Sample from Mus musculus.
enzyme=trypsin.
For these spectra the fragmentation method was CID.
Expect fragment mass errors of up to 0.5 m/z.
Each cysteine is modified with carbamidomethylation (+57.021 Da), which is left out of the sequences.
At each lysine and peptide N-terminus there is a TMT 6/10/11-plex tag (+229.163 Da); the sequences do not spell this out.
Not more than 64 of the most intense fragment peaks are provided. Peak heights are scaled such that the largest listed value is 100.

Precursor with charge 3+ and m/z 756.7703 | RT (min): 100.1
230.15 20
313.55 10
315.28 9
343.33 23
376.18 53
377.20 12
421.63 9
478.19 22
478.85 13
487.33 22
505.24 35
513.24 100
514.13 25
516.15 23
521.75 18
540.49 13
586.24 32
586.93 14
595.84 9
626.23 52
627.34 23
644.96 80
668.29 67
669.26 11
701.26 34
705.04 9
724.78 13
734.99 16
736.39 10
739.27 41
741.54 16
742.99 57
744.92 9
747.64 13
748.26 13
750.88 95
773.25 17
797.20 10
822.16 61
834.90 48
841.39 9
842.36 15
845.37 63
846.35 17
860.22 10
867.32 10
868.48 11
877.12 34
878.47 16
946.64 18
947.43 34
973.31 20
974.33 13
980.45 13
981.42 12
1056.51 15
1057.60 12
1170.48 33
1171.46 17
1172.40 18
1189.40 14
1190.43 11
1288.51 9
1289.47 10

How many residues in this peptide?
17 residues long.

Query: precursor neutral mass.
Mass (neutral) 2267.289 Da, computed as (m/z − 1.00728) × 3.

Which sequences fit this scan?
NGDGSLSISEVLQLLHK
ID confidence: 99%

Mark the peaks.
y1 at 376.18, y2 at 513.24, y3 at 626.23, y3 2+ at 313.55, y4 at 739.27, y5 at 867.32, y6 at 980.45, y10 2+ at 705.04, y11 2+ at 748.26, y14 2+ at 877.12, b3 at 516.15, b6 at 773.25, b7 at 860.22, b8 at 973.31, b8 2+ at 487.33, b10 at 1189.40, b11 at 1288.51, b11 2+ at 644.96, b12 2+ at 701.26, b14 2+ at 822.16, b15 2+ at 878.47, b16 2+ at 947.43, b7-H2O at 842.36, b8-H2O 2+ at 478.19, b9-H2O 2+ at 521.75, b10-H2O 2+ at 586.24, precursor-H2O 3+ at 750.88, y1 13C at 377.20, y2 13C at 514.13, y3 13C at 627.34, b8 13C at 974.33, b10 13C at 1190.43

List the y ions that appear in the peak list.
y1, y2, y3, y4, y5, y6, y10, y11 and y14.